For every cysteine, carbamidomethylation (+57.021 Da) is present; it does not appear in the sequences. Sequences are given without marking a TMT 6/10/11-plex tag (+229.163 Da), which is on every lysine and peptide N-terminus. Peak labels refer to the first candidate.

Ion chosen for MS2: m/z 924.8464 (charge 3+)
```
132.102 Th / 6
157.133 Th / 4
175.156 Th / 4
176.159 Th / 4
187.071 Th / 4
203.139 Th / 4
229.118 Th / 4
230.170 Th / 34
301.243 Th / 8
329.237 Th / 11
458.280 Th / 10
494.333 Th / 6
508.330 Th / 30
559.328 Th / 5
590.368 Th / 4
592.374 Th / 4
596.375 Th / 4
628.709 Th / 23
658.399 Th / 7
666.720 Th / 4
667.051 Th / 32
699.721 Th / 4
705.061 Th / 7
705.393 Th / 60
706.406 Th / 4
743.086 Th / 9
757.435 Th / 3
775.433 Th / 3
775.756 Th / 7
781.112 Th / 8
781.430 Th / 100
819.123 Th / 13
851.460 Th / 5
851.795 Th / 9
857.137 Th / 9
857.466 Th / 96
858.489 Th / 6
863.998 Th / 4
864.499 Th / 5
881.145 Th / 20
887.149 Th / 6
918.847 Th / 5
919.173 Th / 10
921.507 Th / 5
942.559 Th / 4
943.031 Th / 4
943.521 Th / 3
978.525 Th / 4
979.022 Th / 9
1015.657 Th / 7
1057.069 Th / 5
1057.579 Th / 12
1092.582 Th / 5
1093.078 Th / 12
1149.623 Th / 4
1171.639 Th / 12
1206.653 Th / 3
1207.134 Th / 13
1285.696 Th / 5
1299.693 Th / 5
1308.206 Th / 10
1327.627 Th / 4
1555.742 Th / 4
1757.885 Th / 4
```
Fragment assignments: whole tag at 230.170, b5^2 at 508.330, b13^2 at 1057.579, b15^2 at 1171.639, b1 at 329.237, b2 at 458.280, precursor-NH3^3 at 919.173, a1 at 301.243, b4 at 658.399, b5 at 1015.657, y1 at 132.102, b3 at 559.328, precursor-H2O^3 at 918.847, b17^2 at 1285.696, y2 at 203.139, b7^2 at 592.374, b11^2 at 942.559, y14 at 1757.885, y17-NH3^2 at 1149.623
Top hit: VETVKPANNKDDDIDIDAI, probability 99%
Modified residues: only the fixed ones | Calculated monoisotopic mass: 2771.5161 Da | Mass error: +0.4 ppm | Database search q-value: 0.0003 | Precursor neutral mass: 2771.517 Da | Order not fixed by the main ion series: P6-A7, N8-D11, I14-D15, I16-D17

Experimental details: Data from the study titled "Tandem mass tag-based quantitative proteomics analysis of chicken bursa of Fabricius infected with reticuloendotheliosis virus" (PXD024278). The analysed material came from Gallus gallus. The study examines how reticuloendotheliosis virus infection changes the proteome of the chicken bursa of Fabricius over time. Uninfected control chickens were compared with chickens 7, 14, 21 and 28 days after intraperitoneal infection, three chickens per group, using TMT labelling with all groups pooled in each multiplexed set. Experimental condition: strain: specific-pathogen-free chicken; material: bursa of Fabricius; fraction: 5. Digestion protease: trypsin. Note that the data were acquired on Q Exactive Plus with HCD fragmentation.